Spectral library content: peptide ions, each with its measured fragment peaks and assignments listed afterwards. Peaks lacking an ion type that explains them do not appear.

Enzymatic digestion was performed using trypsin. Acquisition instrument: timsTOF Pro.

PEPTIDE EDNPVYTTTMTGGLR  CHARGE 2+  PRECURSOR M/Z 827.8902
* "311.170","9" (NPV internal)
* "341.104","5" (b3-H2O)
* "359.117","14" (b3)
* "402.248","7" (y4)
* "438.156","13" (b4-H2O)
* "439.146","5" (b4-NH3)
* "456.172","13" (b4)
* "503.290","13" (y5)
* "527.243","12" (a5)
* "537.227","25" (b5-H2O)
* "538.212","13" (b5-NH3)
* "555.238","22" (b5)
* "634.331","21" (y6)
* "690.304","6" (a6)
* "700.288","3" (b6-H2O)
* "701.276","14" (b6-NH3)
* "718.302","15" (b6)
* "735.378","30" (y7)
* "801.333","12" (b7-H2O)
* "819.343","9" (b7)
* "836.424","48" (y8)
* "919.457","3" (y9-H2O)
* "937.472","95" (y9)
* "1082.531","5" (y10-H2O)
* "1100.536","92" (y10)
* "1199.604","6" (y11)
* "1278.644","13" (y12-H2O)
* "1296.657","100" (y12)
* "1392.689","6" (y13-H2O)
* "1410.697","24" (y13)
Est. probability: 99%

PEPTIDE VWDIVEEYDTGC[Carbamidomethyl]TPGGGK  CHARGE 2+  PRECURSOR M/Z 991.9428
* "258.158","3" (a2)
* "286.155","6" (b2)
* "302.110","3" (WD internal)
* "358.157","2" (VEE internal)
* "401.179","43" (b3)
* "415.195","6" (WDI internal)
* "415.228","47" (y5)
* "486.270","17" (a4)
* "514.264","37" (b4)
* "516.275","24" (y6)
* "585.339","9" (a5)
* "595.319","2" (b5-H2O)
* "613.331","41" (b5)
* "676.302","11" (y7)
* "714.379","4" (a6)
* "724.361","2" (b6-H2O)
* "733.327","31" (y8)
* "742.374","27" (b6)
* "834.374","28" (y9)
* "843.423","3" (a7)
* "871.416","29" (b7)
* "949.400","43" (y10)
* "1034.480","22" (b8)
* "1112.463","53" (y11)
* "1149.499","9" (b9)
* "1241.505","32" (y12)
* "1250.551","9" (b10)
* "1289.571","2" (b11-H2O)
* "1307.571","2" (b11)
* "1352.546","6" (y13-H2O)
* "1370.548","52" (y13)
* "1467.605","2" (b12)
* "1468.604","2" (b12 isotope)
* "1469.613","35" (y14)
* "1568.661","9" (b13)
* "1582.703","8" (y15)
* "1697.737","6" (y16)
* "1883.810","8" (y17)
* "1982.873","100" (precursor)
Est. probability: 99%

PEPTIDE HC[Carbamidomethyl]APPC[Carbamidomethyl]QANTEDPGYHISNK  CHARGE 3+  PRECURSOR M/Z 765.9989
* "298.093","5" (b2)
* "348.187","6" (y3)
* "351.120","14" (b3-H2O)
* "369.129","11" (b3)
* "461.271","9" (y4)
* "466.186","23" (b4)
* "560.725","10" (b10-NH3++)
* "569.229","12" (b10++)
* "571.264","5" (y10-H2O++)
* "580.267","4" (y10++)
* "598.327","8" (y5)
* "630.792","6" (y11++)
* "678.803","9" (y12-H2O++)
* "682.761","5" (b12-NH3++)
* "695.270","8" (a6)
* "723.266","33" (b6)
* "761.396","5" (y6)
* "818.414","11" (y7)
* "851.329","36" (b7)
* "915.463","100" (y8)
* "922.361","48" (b8)
* "990.954","4" (y18-H2O++)
* "999.952","6" (y18++)
* "1030.492","21" (y9)
* "1159.534","14" (y10)
* "1242.562","7" (y11-H2O)
* "1260.584","5" (y11)
* "1356.601","18" (y12-H2O)
* "1374.631","12" (y12)
* "1835.716","11" (b16)
* "1927.854","23" (y17)
* "1948.808","9" (b17)
* "2295.981","76" (precursor)
Est. probability: 99%

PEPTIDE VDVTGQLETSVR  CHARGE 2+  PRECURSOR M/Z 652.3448
* "298.136","6" (DVT-H2O internal)
* "314.169","9" (b3)
* "316.149","5" (DVT internal)
* "397.206","5" (b4-H2O)
* "415.219","26" (b4)
* "462.265","20" (y4)
* "591.309","76" (y5)
* "600.296","6" (b6)
* "704.391","55" (y6)
* "832.452","24" (y7)
* "871.457","12" (y8-H2O)
* "889.470","100" (y8)
* "990.516","83" (y9)
* "1089.584","10" (y10)
* "1204.622","12" (y11)
Est. probability: 99%

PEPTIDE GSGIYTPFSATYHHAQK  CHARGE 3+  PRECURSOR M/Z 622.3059
* "433.203","13" (TPFS internal)
* "483.263","29" (y4)
* "513.246","12" (y9-NH3++)
* "521.754","17" (y9++)
* "595.286","43" (y10++)
* "620.323","68" (y5)
* "634.814","17" (y11-H2O++)
* "643.813","100" (y11++)
* "685.335","28" (y12-H2O++)
* "694.342","76" (y12++)
* "766.864","18" (y13-H2O++)
* "783.385","13" (y6)
* "884.437","58" (y7)
* "1042.509","27" (y9)
* "1189.565","12" (y10)
* "1286.620","20" (y11)
* "1702.837","25" (y15-H2O)
Est. probability: 99%